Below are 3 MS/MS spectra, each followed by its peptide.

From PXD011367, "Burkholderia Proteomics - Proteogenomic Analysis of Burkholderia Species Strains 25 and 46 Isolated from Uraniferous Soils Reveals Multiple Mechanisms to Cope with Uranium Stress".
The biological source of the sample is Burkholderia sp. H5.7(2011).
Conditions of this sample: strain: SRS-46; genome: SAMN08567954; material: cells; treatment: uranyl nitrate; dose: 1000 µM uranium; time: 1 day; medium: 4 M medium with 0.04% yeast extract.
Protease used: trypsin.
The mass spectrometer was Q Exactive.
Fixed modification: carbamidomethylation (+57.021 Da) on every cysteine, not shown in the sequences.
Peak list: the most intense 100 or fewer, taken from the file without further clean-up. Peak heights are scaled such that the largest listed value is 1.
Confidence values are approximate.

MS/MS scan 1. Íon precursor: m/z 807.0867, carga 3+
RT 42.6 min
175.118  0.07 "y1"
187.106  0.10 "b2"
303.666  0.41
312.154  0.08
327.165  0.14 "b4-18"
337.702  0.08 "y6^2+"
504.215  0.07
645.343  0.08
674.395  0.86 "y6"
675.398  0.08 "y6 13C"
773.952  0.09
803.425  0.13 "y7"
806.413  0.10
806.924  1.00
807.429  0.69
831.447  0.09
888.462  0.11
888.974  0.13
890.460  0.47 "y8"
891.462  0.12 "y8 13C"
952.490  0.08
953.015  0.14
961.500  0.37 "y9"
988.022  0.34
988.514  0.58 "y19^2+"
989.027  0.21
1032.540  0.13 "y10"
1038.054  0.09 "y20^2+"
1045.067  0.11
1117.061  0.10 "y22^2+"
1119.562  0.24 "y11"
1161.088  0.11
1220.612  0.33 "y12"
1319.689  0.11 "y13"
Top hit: VSGTVDLNDAKVTSAASEPLFAAR
Estimated confidence: 90%
Matched intensity: 51%
Precursor neutral mass: 2418.238 Da

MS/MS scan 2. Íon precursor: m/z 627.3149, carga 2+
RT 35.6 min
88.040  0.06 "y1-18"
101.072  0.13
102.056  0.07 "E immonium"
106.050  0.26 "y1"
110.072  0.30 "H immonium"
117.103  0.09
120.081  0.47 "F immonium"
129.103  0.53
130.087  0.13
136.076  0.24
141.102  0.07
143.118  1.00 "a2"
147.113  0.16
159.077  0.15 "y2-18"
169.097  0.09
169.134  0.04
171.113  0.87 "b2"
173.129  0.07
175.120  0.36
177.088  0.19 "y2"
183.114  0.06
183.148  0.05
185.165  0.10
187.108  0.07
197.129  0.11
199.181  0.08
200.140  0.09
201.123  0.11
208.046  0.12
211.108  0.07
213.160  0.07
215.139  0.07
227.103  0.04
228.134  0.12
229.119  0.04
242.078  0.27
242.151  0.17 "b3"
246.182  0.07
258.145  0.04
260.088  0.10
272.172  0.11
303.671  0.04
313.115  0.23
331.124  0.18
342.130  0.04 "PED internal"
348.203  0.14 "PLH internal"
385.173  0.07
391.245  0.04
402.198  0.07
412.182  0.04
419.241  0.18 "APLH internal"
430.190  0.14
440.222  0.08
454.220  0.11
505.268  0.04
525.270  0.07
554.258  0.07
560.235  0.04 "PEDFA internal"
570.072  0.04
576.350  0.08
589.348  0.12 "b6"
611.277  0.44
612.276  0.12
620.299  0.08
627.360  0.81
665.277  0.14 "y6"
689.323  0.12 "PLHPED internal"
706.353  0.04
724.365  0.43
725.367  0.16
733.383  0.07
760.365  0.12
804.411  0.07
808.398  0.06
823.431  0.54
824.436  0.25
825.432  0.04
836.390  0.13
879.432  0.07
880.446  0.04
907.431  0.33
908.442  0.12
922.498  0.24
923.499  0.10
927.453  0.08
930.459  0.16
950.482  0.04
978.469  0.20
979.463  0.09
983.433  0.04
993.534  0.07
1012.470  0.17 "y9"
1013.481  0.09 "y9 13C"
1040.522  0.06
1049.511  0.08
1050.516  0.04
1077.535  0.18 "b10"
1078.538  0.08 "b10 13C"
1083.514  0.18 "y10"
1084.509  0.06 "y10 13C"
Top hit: AVAPLHPEDFAS
Estimated confidence: 99%
Matched intensity: 33%
Protein: Efflux RND transporter periplasmic adaptor subunit (DF015_24860, A0AB74D1F6)
Precursor neutral mass: 1252.615 Da

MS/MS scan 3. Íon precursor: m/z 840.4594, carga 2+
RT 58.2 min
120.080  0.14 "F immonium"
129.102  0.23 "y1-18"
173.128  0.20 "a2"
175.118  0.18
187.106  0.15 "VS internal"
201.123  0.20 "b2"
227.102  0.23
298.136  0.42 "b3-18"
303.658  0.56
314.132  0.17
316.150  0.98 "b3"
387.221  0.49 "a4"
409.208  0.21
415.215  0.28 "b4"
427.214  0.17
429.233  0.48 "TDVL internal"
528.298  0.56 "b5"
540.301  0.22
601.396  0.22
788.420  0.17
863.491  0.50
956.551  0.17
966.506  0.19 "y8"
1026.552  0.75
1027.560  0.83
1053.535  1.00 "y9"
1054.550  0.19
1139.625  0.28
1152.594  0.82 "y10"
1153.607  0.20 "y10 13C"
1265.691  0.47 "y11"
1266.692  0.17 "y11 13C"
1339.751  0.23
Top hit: VTDVLVSFDTETILK
Estimated confidence: 90%
Matched intensity: 58%
Precursor neutral mass: 1678.904 Da
Likely interfering peptide: IPESLLYFDSLLLR/2 at m/z 839.97, with y1 175.118, b4 427.214, b5 540.301, y5 601.396, y7 863.491, y8 1026.552, y11 1339.751